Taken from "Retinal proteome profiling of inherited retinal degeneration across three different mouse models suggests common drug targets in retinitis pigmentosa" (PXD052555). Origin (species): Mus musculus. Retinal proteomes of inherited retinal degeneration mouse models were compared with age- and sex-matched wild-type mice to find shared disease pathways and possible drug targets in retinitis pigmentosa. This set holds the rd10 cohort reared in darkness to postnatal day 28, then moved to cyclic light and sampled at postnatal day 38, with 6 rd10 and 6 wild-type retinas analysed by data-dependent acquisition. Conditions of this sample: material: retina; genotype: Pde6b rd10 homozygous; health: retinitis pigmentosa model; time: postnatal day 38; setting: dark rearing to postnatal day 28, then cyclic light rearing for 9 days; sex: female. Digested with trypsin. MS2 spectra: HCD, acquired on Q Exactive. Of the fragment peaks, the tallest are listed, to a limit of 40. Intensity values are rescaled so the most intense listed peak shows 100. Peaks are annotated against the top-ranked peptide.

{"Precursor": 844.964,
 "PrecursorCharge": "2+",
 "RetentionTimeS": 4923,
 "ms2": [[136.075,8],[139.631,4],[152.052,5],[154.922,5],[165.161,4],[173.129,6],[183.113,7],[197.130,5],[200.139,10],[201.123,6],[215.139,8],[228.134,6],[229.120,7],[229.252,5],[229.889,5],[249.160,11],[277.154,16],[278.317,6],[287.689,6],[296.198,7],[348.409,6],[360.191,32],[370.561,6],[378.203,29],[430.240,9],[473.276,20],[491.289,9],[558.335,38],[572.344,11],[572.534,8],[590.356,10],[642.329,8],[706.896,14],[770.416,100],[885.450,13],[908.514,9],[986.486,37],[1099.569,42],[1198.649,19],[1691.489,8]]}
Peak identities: 558.335 = y5 | 770.416 = y7 +PD | 885.450 = y8 +D | 986.486 = y9 +T | 1099.569 = y10 +L | 1198.649 = y11 +V | 706.896 = y13^2+ +TL | 277.154 = b2 +LY | 378.203 = b3 +T | 491.289 = b4 +L | 590.356 = b5 +V | 360.191 = b3-H2O | 473.276 = b4-H2O | 572.344 = b5-H2O | 249.160 = a2 | 197.130 = internal TL-H2O | 215.139 = internal TL | 136.075 = Imm-Y
Leading candidate: LYTLVLTDPDAPSRK 99%
Modifications: none
Elemental formula: C76H125N19O24
Bond coverage: 8 of 14
Species: Mus musculus
Order taken from the database: L1-Y2, P9-D10, A11-K15